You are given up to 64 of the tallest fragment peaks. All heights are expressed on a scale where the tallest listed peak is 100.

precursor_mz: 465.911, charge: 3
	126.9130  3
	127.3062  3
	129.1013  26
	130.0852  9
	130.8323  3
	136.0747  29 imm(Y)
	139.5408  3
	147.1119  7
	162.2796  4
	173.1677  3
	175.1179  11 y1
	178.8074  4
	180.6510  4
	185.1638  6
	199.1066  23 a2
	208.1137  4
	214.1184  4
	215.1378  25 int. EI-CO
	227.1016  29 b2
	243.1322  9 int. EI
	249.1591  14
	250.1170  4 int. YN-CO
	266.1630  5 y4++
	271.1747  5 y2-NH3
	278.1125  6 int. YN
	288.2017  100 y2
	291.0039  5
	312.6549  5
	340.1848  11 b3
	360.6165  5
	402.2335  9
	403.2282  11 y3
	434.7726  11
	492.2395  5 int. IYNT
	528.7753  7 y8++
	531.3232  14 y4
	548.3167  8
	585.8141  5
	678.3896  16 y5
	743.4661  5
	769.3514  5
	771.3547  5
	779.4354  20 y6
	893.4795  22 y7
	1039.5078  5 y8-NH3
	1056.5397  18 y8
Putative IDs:
* PEIYNTFKDIR (0.99)
PTMs: none | Elemental formula: C64H98N16O19 | Calculated monoisotopic mass: 1394.7194 Da | Share of listed intensity explained: 70% | From protein: Trans-aconitate 2-methyltransferase (Fjoh_3939, A5FCX3) | Protein positions: 5-15 | Protein's organism: Flavobacterium johnsoniae | Precursor neutral mass: 1394.711 Da | Cleavage: one end was not made by the enzyme | Residues whose order the peaks leave open: P1-E2

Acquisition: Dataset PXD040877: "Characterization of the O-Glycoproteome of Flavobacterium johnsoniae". Sample origin: Flavobacterium johnsoniae UW101. Sample conditions: strain: UW101; material: soluble fraction; extract: SDS-PAGE gel bands, trypsin digest. Enzyme: trypsin. Data were collected on Orbitrap Fusion Lumos.